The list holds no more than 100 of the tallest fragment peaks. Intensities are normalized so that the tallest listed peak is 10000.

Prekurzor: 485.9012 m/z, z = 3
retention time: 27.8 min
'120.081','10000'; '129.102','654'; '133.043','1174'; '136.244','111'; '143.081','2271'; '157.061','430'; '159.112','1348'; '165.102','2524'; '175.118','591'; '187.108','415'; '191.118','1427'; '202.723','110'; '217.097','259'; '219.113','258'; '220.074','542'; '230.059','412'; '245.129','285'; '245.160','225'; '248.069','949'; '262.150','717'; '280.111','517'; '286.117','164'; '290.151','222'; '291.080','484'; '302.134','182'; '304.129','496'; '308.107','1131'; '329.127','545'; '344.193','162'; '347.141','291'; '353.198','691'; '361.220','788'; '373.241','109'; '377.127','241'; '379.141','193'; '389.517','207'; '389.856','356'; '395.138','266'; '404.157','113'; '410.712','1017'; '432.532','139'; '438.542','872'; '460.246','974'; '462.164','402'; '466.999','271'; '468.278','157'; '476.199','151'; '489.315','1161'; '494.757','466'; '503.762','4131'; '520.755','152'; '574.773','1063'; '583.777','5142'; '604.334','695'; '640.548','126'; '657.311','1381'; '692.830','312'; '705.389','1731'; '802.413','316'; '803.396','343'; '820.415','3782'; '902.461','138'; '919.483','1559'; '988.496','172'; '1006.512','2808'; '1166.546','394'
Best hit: AAFC(+57.02)SVDTDKVSR
Confidence: 0.99
Chemical formula: C60H98N18O22S
Share of listed intensity explained: 87%
Backbone bonds with an ion: 11 of 12
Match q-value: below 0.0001
Protein's organism: Dicentrarchus labrax
Stretches of unproven order: T8-D9
Peak identities:
120.08 immonium F
583.78 y10²⁺
503.76 y9²⁺
820.42 y7
1006.51 y9
143.08 b2
705.39 y6
919.48 y8
191.12 internal-AF-CO
657.31 y11²⁺
159.11 internal-SV-CO
133.04 immonium C(cam)
489.32 y4
308.11 internal-FC(+57.02)
574.77 y10-H2O²⁺
410.71 y7²⁺
460.25 y8²⁺
248.07 internal-C(+57.02)S
438.54 y11³⁺
361.22 y3
262.15 y2
353.20 y6²⁺
175.12 y1
329.13 internal-C(+57.02)SV-H2O
220.07 internal-C(+57.02)S-CO
280.11 internal-FC(+57.02)-CO
494.76 y9-H2O²⁺
187.11 internal-SV
230.06 internal-C(+57.02)S-H2O
462.16 internal-C(+57.02)SVD
1166.55 y10
803.40 y7-NH3
692.83 y12²⁺
347.14 internal-C(+57.02)SV
395.14 internal-FC(+57.02)S
219.11 internal-AF
377.13 internal-FC(+57.02)S-H2O
245.16 y4²⁺
290.15 b3
389.52 y10³⁺
379.14 internal-AFC(+57.02)
302.13 internal-SVD
988.50 y9-H2O
344.19 y3-NH3
902.46 y8-NH3

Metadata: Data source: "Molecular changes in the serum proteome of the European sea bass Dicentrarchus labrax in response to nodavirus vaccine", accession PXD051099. Taxonomy: Dicentrarchus labrax. Sample conditions: material: blood serum. Cleaved with trypsin. Tandem mass spectra were obtained on Orbitrap Exploris 480.